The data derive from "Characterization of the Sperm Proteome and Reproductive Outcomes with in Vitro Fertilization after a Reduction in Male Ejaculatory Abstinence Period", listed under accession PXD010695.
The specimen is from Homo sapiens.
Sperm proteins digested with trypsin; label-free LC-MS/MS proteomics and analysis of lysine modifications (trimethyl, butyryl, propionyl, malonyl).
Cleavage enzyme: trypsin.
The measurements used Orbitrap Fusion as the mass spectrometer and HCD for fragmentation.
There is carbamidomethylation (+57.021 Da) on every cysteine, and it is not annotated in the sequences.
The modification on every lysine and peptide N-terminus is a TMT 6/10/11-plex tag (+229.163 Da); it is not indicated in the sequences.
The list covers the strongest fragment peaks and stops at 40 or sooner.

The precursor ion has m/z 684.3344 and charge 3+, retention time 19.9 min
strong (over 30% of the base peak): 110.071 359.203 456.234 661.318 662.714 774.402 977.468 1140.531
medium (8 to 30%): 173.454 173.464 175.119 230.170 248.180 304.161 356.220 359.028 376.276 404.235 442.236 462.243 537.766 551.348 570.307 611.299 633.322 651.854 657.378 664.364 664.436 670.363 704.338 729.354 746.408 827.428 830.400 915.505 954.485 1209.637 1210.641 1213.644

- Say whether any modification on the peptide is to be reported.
  No.

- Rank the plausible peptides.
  {"SSPCIHYFTGTPDPSR": 0.99}

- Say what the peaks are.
  - y3, 359.203
- H immonium, 110.071
- b5, 774.402
- b6^2, 456.234
- y9, 977.468
- y10, 1140.531
- b4, 661.318
- a5, 746.408
- y8, 830.400
- cleaved tag, 230.170
- b7^2, 537.766
- y1, 175.119
- y7, 729.354
- b8^2, 611.299
- a4, 633.322
- b2, 404.235

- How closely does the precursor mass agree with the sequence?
  The error is +1.6 ppm relative to the theoretical m/z of 684.3333.